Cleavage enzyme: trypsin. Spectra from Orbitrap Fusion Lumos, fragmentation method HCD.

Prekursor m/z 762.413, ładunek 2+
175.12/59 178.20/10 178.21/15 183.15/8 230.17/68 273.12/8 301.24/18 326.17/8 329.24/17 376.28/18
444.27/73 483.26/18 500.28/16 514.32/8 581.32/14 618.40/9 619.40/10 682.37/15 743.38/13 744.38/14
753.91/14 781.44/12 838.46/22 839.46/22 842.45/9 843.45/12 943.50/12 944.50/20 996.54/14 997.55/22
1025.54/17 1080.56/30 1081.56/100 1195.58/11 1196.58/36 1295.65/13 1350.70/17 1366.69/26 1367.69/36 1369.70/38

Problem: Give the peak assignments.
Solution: 444.27 is b2, 230.17 is cleaved tag, 175.12 is y1, 1080.56 is y9, 839.46 is b6 iso1, 838.46 is b6, 483.26 is y4-NH3, 301.24 is a1, 329.24 is b1, 500.28 is y4, 682.37 is b4, 581.32 is b3, 743.38 is y6, 781.44 is b5, 943.50 is y8, 1195.58 is y10, 842.45 is y7, 273.12 is y2-NH3, 326.17 is internal PLD

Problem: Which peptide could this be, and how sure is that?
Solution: (tmt)-VDHTVGWPLDR
P(correct): 99%

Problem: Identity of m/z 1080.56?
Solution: The peak at m/z 1080.56 belongs to y9, i.e. the last 9 residues (HTVGWPLDR), charge 1+.

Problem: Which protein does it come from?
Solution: Electron transfer flavoprotein-ubiquinone oxidoreductase, mitochondrial (Etfdh, Q921G7), residues 290 to 300.

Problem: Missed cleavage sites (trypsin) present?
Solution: Zero missed sites.